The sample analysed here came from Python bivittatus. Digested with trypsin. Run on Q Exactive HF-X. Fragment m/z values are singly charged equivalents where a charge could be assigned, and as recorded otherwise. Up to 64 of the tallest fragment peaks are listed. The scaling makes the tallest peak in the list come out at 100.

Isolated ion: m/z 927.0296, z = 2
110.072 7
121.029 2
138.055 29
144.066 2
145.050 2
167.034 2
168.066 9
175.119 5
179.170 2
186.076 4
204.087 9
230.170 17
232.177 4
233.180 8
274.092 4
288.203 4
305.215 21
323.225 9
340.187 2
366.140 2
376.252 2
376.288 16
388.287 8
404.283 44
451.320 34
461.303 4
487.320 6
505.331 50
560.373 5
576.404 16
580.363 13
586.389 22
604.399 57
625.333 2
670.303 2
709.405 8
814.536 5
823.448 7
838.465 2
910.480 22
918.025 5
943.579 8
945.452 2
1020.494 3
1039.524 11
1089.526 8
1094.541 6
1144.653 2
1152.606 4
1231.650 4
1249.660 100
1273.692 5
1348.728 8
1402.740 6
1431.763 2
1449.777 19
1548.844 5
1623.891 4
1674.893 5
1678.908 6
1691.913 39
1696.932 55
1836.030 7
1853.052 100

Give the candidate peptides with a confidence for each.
{"(+304.21)-VTVPLESNEEK(+304.21)": "99%"}

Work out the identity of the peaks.
305.215,intact tag
340.187,int PLE
376.288,a1
404.283,b1
451.320,y1
487.320,b2-H2O
505.331,b2
576.404,a3
580.363,y2
586.389,b3-H2O
604.399,b3
625.333,y8^2
670.303,int PLESNE
709.405,y3
814.536,b5
823.448,y4
910.480,y5
918.025,prec-H2O^2
943.579,b6
1039.524,y6
1144.653,b8
1152.606,y7
1231.650,y8-H2O
1249.660,y8
1273.692,b9
1348.728,y9
1402.740,b10
1431.763,y10-H2O
1449.777,y10
1853.052,prec